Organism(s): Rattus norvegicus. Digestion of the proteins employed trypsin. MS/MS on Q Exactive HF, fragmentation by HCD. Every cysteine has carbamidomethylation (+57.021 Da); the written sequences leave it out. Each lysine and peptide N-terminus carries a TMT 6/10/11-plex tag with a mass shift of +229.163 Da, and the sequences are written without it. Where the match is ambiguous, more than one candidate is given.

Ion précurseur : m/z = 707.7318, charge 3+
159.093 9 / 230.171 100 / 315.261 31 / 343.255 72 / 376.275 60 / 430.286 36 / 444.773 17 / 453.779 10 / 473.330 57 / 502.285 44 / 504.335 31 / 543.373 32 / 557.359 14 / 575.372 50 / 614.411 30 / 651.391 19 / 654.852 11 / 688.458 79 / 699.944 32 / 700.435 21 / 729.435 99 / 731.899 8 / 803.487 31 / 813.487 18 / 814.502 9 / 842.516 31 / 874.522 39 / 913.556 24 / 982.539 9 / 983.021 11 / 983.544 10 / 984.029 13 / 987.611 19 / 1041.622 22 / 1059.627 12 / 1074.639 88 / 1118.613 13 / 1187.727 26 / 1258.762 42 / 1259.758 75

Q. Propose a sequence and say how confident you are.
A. {"KWDN[Deamidated]GTFPGWPK": "99%"}

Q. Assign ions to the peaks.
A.
  159.09 Imm-W
  230.17 cleaved tag
  376.28 y1
  444.77 b3++
  473.33 y2
  502.29 b4++
  654.85 b7++
  731.90 b9++
  813.49 y5
  1118.61 y8

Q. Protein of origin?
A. Splicing factor 3a, subunit 3 (Sf3a3, Q4KLI7), residues 220 to 231 (not unique: other genes encoding it, 1).